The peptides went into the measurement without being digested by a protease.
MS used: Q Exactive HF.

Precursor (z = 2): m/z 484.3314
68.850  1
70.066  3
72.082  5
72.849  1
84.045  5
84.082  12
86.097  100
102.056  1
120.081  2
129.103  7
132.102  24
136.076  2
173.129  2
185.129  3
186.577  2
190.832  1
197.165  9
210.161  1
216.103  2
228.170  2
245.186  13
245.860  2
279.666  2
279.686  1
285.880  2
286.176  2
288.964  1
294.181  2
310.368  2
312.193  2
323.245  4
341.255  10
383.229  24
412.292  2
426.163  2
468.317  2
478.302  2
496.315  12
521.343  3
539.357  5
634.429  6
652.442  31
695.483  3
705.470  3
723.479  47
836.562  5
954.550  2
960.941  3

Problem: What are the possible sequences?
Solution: KVIPTLALL [0.99]

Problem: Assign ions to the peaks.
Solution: 132.102 (y1 +L) | 245.186 (y2 +L) | 228.170 (b2 +KV) | 341.255 (b3 +I) | 539.357 (b5 +PT) | 652.442 (b6 +L) | 723.479 (b7 +A) | 836.562 (b8 +L) | 210.161 (b2-H2O) | 323.245 (b3-H2O) | 521.343 (b5-H2O) | 634.429 (b6-H2O) | 705.470 (b7-H2O) | 695.483 (a7) | 185.129 (internal LA) | 286.176 (internal TLA) | 294.181 (internal IPT-H2O) | 312.193 (internal IPT) | 383.229 (internal PTLA) | 496.315 (internal PTLAL) | 70.066 (P immonium) | 72.082 (V immonium) | 84.082 (K-NH3 immonium) | 86.097 (L/I immonium)